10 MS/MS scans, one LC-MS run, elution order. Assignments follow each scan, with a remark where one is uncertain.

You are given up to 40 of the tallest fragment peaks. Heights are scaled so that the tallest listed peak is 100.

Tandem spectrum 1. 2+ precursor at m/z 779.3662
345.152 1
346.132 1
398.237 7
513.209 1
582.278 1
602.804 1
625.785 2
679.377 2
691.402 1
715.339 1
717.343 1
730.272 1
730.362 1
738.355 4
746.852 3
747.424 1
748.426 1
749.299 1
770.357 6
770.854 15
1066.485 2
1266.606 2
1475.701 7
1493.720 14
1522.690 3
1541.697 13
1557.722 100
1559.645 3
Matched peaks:
y6 691.402
y13++ 715.339
y7 748.426
precursor-H2O++ 770.357
precursor-NH3++ 770.854
y12 1266.606
precursor 1557.722
Shortlist:
1. QYAEGNM[Oxidation]GHRPGPK 90%
Chemical formula: C65H100N22O21S
Measured neutral mass: 1556.718 Da
Residues whose order the peaks leave open: A3-M7, H9-K14

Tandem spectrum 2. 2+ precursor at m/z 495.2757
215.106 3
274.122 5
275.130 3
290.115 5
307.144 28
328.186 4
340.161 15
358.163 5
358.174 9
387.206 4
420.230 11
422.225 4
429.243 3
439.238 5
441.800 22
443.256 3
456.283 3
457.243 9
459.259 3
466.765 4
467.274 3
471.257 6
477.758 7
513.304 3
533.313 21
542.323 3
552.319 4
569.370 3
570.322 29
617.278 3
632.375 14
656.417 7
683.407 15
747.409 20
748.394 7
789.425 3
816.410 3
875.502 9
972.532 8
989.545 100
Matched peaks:
internal IC[Carbamidomethyl] 274.122
y2-NH3 290.115
y2 307.144
internal DVL 328.186
b4-H2O 340.161
b4 358.174
internal LIC[Carbamidomethyl] 387.206
y3 420.230
b8++ 422.225
y7-H2O++ 429.243
b5-H2O 439.238
internal KDVL 456.283
b5 457.243
y8++ 466.765
y4 533.313
b6-H2O 552.319
b6 570.322
y5 632.375
b7 683.407
y6 747.409
y7 875.502
precursor 989.545
Shortlist:
1. GGKDVLIC[Carbamidomethyl]K 99%
Chemical formula: C42H76N12O13S
Measured neutral mass: 988.537 Da
Residues whose order the peaks leave open: none

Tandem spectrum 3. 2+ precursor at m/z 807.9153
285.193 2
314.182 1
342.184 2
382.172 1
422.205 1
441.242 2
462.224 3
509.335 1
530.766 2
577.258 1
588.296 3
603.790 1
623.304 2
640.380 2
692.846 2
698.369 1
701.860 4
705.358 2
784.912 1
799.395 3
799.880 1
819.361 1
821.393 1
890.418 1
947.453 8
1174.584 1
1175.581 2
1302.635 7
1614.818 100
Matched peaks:
internal ANK 314.182
b6 441.242
y4 462.224
y10++ 530.766
y5 577.258
y12++ 623.304
y14-NH3++ 692.846
y6 705.358
precursor-NH3++ 799.395
y8 890.418
y9 947.453
y11 1174.584
y13 1302.635
precursor 1614.818
Shortlist:
1. GGVVGANIGANKDATDR 99%
Chemical formula: C65H111N23O25
Measured neutral mass: 1613.816 Da
Residues whose order the peaks leave open: G1-V4, A10-N11, A14-R17

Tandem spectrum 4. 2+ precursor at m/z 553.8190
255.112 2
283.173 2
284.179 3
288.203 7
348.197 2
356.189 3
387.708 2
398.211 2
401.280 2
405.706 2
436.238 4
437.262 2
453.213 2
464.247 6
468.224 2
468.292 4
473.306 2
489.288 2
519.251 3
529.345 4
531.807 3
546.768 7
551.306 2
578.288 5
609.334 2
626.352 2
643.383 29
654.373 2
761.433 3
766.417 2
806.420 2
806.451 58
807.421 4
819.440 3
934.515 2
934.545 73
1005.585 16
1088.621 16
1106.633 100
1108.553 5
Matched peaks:
b3-H2O 283.173
y2 288.203
y3 401.280
b4 464.247
y4 529.345
b5 578.288
y5-NH3 626.352
y5 643.383
y6 806.451
b7 819.440
y7 934.545
y8 1005.585
precursor 1106.633
Shortlist:
1. TAKYNQLLR 99%
Chemical formula: C49H83N15O14
Measured neutral mass: 1105.623 Da
Residues whose order the peaks leave open: L8-R9

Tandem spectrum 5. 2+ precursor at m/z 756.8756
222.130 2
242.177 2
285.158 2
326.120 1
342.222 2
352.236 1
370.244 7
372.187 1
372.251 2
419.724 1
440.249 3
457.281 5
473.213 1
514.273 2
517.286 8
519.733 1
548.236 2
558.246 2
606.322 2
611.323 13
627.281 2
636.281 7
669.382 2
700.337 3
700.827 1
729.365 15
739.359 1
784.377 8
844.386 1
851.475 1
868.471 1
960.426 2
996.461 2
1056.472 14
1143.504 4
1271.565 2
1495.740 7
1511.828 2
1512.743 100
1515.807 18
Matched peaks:
b3-H2O 352.236
b3 370.244
b4-NH3 440.249
b4 457.281
y4 517.286
y9-H2O++ 519.733
y11-H2O++ 627.281
y11++ 636.281
y12++ 700.337
y6 729.365
b7 784.377
y7 844.386
b9 996.461
y9 1056.472
y10 1143.504
y11 1271.565
precursor 1512.743
Shortlist:
1. LKQSPDDPDGWVR 99%
Chemical formula: C66H101N19O22
Measured neutral mass: 1511.737 Da
Residues whose order the peaks leave open: P5-D6, P8-D9, G10-R13

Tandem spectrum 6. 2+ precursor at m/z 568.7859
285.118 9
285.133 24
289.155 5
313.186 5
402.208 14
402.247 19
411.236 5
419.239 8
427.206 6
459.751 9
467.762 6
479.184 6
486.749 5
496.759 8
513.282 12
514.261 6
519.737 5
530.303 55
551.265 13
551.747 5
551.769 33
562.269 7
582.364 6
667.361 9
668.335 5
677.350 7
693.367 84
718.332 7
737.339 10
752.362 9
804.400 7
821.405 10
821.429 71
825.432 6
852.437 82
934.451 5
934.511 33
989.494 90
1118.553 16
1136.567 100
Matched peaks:
b2 285.133
y3-NH3 402.208
y3 419.239
y5 667.361
b6 718.332
y7 852.437
y8 989.494
precursor 1136.567
Shortlist:
1. FHGQFTPFR 99%
Chemical formula: C55H73N15O12
Measured neutral mass: 1135.557 Da
Residues whose order the peaks leave open: G3-Q4, F5-T6, P7-R9

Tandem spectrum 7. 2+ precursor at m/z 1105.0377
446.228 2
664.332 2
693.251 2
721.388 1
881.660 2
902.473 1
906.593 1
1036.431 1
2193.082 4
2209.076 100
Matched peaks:
y4 446.228
b7 693.251
y6 721.388
y18++ 902.473
precursor 2209.076
Shortlist:
1. NGAYDGDATTPALAAVFKPSDK 60%
2. something unlisted 40%
Measured neutral mass: 2208.061 Da

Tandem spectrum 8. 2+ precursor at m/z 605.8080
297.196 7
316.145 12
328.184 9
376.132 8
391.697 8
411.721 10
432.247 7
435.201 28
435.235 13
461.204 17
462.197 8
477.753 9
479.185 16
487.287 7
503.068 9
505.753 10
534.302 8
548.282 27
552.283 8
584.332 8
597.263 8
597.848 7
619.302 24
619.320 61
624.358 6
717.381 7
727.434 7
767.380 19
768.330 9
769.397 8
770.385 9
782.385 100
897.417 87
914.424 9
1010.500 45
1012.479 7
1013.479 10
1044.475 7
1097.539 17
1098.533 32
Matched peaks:
y6++ 391.697
y3 435.201
y8++ 505.753
y4 548.282
y5 619.320
y6 782.385
y7 897.417
y8 1010.500
y9 1097.539
Shortlist:
1. ISLDYAIMER 99%
Chemical formula: C53H87N13O17S
Measured neutral mass: 1209.601 Da
Residues whose order the peaks leave open: M8-R10

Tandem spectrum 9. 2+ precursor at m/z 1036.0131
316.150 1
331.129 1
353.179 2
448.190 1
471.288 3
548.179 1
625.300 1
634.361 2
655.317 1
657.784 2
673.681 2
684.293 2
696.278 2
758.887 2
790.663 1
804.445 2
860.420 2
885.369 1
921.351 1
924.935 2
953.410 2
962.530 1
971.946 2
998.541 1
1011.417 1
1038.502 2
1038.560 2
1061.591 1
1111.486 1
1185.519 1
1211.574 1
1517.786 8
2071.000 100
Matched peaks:
b3 353.179
y5 471.288
y14++ 758.887
y9 962.530
y10 1061.591
precursor 2071.000
Shortlist:
1. [Gln->pyro-Glu]-QLQSDPWDGVEAKYPVGAK 90%
Chemical formula: C94H139N23O30
Measured neutral mass: 2070.012 Da
Residues whose order the peaks leave open: Q1-Q3, S4-D5, P6-G9, E11-Y14, P15-K19

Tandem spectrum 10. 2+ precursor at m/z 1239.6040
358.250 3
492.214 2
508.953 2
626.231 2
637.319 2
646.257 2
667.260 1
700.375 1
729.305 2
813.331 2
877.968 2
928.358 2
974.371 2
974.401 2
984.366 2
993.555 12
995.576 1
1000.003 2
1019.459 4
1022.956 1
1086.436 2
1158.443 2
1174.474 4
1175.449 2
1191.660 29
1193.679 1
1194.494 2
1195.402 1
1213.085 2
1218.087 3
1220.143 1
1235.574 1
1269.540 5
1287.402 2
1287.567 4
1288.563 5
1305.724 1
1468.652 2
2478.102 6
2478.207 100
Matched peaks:
internal PPVVED 637.319
y6 700.375
b8 974.401
y9 993.555
b10 1174.474
y11 1191.660
b11-H2O 1269.540
b11 1287.567
b11 iso1 1288.563
b13-NH3 1468.652
precursor 2478.207
Shortlist:
1. FTFDDGQYEALPTPPVVEDPLK 60%
2. something unlisted 40%
Measured neutral mass: 2477.193 Da

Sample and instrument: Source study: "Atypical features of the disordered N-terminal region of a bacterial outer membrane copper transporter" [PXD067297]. Source species: Caulobacter vibrioides NA1000. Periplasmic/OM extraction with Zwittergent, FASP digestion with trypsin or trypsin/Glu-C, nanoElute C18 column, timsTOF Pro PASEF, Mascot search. Sample conditions: strain: NA1000; medium: PYE. Proteolysis was carried out with trypsin. Mass spectrometer: timsTOF Pro.